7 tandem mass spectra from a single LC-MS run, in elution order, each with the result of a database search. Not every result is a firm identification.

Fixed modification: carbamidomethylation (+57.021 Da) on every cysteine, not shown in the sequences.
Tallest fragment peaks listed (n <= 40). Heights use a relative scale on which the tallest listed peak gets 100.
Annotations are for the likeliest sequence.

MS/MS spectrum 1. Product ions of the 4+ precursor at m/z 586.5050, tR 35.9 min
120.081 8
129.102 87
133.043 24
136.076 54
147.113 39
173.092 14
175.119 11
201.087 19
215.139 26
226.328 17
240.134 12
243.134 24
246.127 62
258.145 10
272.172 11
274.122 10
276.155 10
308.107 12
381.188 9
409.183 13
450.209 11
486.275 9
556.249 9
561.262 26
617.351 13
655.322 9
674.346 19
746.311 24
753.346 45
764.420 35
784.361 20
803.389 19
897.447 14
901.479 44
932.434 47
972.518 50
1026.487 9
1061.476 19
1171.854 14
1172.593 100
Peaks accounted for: 746.311 -> y6; 274.122 -> b2; 133.043 -> a1; 246.127 -> a2; 136.076 -> immonium Y
ID: CLTTHEYDGQKTYPSHQYD, 0.60
Likely co-fragmented peptide: AEAHFVELEK (2+), giving 147.113 -> y1; 201.087 -> b2; 276.155 -> y2; 409.183 -> b4; 556.249 -> b5; 617.351 -> y5; 655.322 -> b6; 764.420 -> y6; 784.361 -> b7; 897.447 -> b8; 901.479 -> y7; 972.518 -> y8; 1026.487 -> b9

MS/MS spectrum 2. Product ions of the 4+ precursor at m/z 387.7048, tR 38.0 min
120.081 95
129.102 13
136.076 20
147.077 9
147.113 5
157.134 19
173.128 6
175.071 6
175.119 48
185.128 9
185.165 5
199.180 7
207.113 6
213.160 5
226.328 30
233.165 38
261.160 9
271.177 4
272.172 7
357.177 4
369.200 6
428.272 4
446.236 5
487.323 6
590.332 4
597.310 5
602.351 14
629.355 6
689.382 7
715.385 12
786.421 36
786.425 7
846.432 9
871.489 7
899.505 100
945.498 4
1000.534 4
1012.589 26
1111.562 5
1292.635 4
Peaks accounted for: 175.119 -> y1; 369.200 -> y3; 629.355 -> y5; 871.489 -> y8; 1000.534 -> y9; 1292.635 -> y11; 185.128 -> b2; 1111.562 -> y10-H2O; 157.134 -> a2; 120.081 -> immonium F; 136.076 -> immonium Y
ID: IAAYEEGGKFIGHR, 0.99
Calculated monoisotopic mass: 1546.7892 Da
Protein: 1-phosphatidylinositol 4,5-bisphosphate phosphodiesterase beta-1 (Plcb1, P10687)

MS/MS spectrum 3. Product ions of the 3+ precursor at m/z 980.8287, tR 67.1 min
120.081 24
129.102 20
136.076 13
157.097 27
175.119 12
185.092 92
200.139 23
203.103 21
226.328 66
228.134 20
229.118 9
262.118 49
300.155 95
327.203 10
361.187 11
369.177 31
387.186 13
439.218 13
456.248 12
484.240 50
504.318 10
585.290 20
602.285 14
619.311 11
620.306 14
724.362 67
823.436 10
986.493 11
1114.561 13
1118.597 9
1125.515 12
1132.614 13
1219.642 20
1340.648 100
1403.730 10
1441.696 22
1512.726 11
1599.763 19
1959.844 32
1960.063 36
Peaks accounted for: 203.103 -> y2; 300.155 -> y3; 387.186 -> y4; 484.240 -> y5; 585.290 -> y6; 228.134 -> b2; 327.203 -> b3; 456.248 -> b4; 619.311 -> b5; 1125.515 -> b10; 185.092 -> y2-H2O; 369.177 -> y4-H2O; 439.218 -> b4-NH3; 602.285 -> b5-NH3; 200.139 -> a2; 229.118 -> internal-VE; 136.076 -> immonium Y
ID: QVVEYYASQGISPGAPRPSTPAVTPSPSP, 0.90
Calculated monoisotopic mass: 2939.4665 Da
Protein: Copine-6 (Cpne6, A6KH05)

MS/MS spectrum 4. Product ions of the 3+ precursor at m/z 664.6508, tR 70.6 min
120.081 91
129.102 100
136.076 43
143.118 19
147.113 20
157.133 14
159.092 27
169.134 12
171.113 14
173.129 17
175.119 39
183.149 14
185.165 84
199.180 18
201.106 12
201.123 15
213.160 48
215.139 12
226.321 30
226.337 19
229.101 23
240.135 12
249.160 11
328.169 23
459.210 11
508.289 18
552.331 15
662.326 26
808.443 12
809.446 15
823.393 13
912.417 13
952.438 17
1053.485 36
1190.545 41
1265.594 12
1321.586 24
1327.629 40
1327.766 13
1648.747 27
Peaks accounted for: 175.119 -> y1; 508.289 -> y4; 823.393 -> y7; 952.438 -> y8; 1053.485 -> y9; 1190.545 -> y10; 1321.586 -> y11; 1648.747 -> y14; 213.160 -> b2; 185.165 -> a2; 201.106 -> internal-MP-CO; 229.101 -> internal-MP; 328.169 -> internal-PMV; 459.210 -> internal-MPMV; 120.081 -> immonium F
ID: VIMPMVMHTEAEDVSFR, 0.99
Calculated monoisotopic mass: 1990.9315 Da

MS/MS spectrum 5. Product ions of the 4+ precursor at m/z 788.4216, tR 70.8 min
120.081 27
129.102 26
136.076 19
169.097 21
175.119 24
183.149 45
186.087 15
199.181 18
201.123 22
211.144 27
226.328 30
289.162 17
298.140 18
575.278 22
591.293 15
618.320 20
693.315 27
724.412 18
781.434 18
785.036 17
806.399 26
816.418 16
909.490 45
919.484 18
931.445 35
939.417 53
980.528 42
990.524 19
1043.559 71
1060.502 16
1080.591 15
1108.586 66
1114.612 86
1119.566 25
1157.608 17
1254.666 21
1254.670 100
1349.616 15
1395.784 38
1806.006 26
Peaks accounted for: 175.119 -> y1; 289.162 -> y3; 618.320 -> y6; 1060.502 -> y10; 980.528 -> b19-H2O^2+
ID: GSGDNLAAWHPIKPHGILILGQEQDTLGGR, 0.60
Likely co-fragmented peptide: VGRPSNIGQAQPIIDQLAEEAR (3+), giving 575.278 -> y5; 724.412 -> b7; 781.434 -> b8; 816.418 -> y7; 909.490 -> b9; 931.445 -> y8; 1108.586 -> b11; 1254.670 -> y11

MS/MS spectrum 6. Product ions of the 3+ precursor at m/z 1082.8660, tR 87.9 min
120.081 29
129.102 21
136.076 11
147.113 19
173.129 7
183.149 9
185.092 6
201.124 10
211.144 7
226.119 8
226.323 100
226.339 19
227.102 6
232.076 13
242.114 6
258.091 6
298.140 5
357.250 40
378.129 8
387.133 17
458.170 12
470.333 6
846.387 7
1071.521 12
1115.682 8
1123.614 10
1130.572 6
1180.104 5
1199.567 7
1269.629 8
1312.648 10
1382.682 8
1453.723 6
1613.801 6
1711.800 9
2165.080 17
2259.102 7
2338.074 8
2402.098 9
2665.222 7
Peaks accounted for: 147.113 -> y1; 357.250 -> y3; 470.333 -> y4; 1115.682 -> y10; 232.076 -> b2; 129.102 -> y1-H2O; 120.081 -> immonium F
ID: ACTTEEDQEKLMEITSQHSLNAFLLPIK, 0.60

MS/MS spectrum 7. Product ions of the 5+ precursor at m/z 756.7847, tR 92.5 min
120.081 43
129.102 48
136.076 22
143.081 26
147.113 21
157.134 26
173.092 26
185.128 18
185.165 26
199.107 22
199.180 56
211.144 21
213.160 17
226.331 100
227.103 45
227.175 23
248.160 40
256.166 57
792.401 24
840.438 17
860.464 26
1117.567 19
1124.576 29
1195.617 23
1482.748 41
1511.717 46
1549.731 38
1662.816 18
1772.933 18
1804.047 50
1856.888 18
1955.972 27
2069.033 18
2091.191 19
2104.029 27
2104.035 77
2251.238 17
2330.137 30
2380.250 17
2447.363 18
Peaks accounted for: 147.113 -> y1; 248.160 -> y2; 1549.731 -> y13; 1662.816 -> y14; 2104.035 -> y19; 2330.137 -> y21; 143.081 -> b2; 256.166 -> b3; 129.102 -> y1-H2O; 173.092 -> y3-H2O^2+; 120.081 -> immonium F
ID: AALAGGTTMIIDHVVPEPGSSLLTSFEKWHEAADTK, 0.60

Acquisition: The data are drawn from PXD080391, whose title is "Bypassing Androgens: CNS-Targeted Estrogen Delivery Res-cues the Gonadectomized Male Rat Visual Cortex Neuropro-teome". Taxonomy: Rattus norvegicus. Conditions of this sample: strain: Brown Norway; material: visual cortex; treatment: orchiectomy. The protease used was trypsin. Measured on Orbitrap Exploris 480.